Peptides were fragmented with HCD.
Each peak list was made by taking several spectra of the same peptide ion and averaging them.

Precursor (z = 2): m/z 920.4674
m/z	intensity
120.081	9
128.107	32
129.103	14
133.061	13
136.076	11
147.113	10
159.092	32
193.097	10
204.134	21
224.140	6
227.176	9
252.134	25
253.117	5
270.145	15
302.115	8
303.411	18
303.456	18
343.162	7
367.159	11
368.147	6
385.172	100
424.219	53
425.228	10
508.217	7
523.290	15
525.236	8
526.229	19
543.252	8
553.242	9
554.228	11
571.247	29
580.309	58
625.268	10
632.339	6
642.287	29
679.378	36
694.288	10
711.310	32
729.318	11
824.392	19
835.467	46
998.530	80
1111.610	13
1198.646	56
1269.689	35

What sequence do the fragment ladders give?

Precursor m/z 920.4674 at 2+ works out to 1838.920 Da neutral mass.

y series, C-terminal residue first, counted from water plus a proton (19.018):
y1 147.113: +128.095 = K
y2 204.134: +57.021 = G
y4 424.219: +220.085 = maybe G + Y; order not shown
y5 523.290: +99.071 = V
y6 580.309: +57.019 = G
y7 679.378: +99.069 = V
y ion 835.467: +156.089 = maybe R, or G + V; order not shown
y ion 998.530: +163.063 = Y
y ion 1111.610: +113.080 = L/I
y ion 1198.646: +87.036 = S
y ion 1269.689: +71.043 = A
Gap from the last y ion to MH+: 570.24 = a gap (residues unknown)

Here is the b series, read from the N-terminus and starting from a proton (1.007):
b ion 270.145: +269.138 = a gap (residues unknown)
b ion 385.172: +115.027 = D
b ion 571.247: +186.075 = W
b ion 642.287: +71.040 = A
b ion 729.318: +87.031 = S

Reading, N- to C-terminus: <gap 269.138>DWASLY<gap 156.089>VGV<gap 220.085>GK (unresolved stretches are given as masses). L is written for L/I.

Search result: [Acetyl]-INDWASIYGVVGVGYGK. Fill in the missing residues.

- [Acetyl]-IN: calculated 269.138, observed 269.138
- GV: calculated 156.090, observed 156.089
- GY: calculated 220.085, observed 220.085
Whole peptide: calculated 1838.920 Da, measured 1838.920.

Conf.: near certain
What each peak is:
128.107: a1
129.103: y1-H2O
136.076: immonium Y
147.113: y1
159.092: immonium W
204.134: y2
252.134: b2-H2O
253.117: b2-NH3
270.145: b2
302.115: internal-DW
367.159: b3-H2O
368.147: b3-NH3
385.172: b3
424.219: y4
425.228: y4 13C
523.290: y5
543.252: a4
553.242: b4-H2O
554.228: b4-NH3
571.247: b4
580.309: y6
625.268: b5-NH3
642.287: b5
679.378: y7
711.310: b6-H2O
729.318: b6
824.392: b7-H2O
835.467: y9
998.530: y10
1111.610: y11
1198.646: y12
1269.689: y13